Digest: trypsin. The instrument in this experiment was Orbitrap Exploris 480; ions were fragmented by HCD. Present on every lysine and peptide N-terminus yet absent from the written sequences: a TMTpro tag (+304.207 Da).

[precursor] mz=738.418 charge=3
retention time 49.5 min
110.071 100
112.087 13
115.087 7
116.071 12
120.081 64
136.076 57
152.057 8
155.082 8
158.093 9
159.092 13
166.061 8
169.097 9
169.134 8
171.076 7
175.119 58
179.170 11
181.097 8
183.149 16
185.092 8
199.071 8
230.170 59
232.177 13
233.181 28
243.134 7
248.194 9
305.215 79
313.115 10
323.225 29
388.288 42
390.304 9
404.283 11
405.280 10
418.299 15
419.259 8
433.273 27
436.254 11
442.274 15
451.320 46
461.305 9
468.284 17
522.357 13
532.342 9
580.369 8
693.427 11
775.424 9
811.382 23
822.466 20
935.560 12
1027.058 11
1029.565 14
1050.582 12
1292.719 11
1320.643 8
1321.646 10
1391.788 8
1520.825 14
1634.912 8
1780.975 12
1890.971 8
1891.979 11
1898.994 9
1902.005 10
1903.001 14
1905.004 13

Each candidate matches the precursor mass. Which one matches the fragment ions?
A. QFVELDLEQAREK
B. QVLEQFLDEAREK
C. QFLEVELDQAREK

Option C.

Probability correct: 99%
Matched peaks:
112.09 → imm R-NH3
120.08 → imm F
305.22 → whole tag
405.28 → a(1)
433.27 → b(1)
451.32 → y(1)
468.28 → y(5)^2
580.37 → y(2)
693.43 → b(3)
822.47 → b(4)
935.56 → y(5)
1050.58 → b(6)
1292.72 → y(8)
1391.79 → y(9)
1520.83 → y(10)
1780.98 → y(12)